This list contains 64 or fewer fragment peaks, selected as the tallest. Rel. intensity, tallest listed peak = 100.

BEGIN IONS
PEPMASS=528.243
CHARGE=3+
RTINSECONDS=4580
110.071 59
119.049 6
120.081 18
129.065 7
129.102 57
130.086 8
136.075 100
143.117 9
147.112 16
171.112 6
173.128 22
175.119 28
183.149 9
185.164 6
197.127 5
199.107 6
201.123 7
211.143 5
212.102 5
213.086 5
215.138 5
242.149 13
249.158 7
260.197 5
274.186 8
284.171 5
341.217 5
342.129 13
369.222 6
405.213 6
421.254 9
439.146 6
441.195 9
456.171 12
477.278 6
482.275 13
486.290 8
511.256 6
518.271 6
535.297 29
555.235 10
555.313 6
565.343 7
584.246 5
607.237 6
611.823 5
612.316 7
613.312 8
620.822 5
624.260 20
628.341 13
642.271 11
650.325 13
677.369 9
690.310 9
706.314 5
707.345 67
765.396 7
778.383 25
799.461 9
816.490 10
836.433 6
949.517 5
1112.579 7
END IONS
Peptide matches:
1. NPDEVSYAGDNFVR [99%]
PTMs: none
Bonds covered: 11 of 13
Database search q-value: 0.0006
Protein match: Pre-mRNA-splicing factor SLU7 (Slu7, Q8BHJ9)
Position in protein: 303-316
Interpreted peaks: 120.08 = Imm-F | 129.07 = AG internal | 136.08 = Imm-Y | 175.12 = y1 | 212.10 = b2 | 213.09 = PD internal | 274.19 = y2 | 342.13 = PDE internal | 421.25 = y3 | 439.15 = b4-NH3 | 441.20 = PDEV internal | 456.17 = b4 | 518.27 = y4-NH3 | 535.30 = y4 | 555.24 = b5 | 624.26 = b6-H2O | 642.27 = b6 | 650.33 = y5 | 707.35 = y6 | 778.38 = y7
Apparently also in the isolation window: KVIQYLAHVASSHK, 3+, precursor 527.64. Ions: 147.11 = y1 | 284.17 = y2 | 628.34 = y6 | 765.40 = y7 | 816.49 = b7 | 836.43 = y8 | 949.52 = y9 | 1112.58 = y10

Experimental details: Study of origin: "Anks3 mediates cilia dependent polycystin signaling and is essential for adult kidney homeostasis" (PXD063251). The sample comes from Mus musculus. Sample conditions: strain: Pkd1 flox/flox; Pax8rtTA; TetOCre; material: primary kidney cell culture; extract: anti-Anks3 immunoprecipitate, 75 kDa gel band. The proteins had been digested by trypsin. The measurements were made on Q Exactive Plus.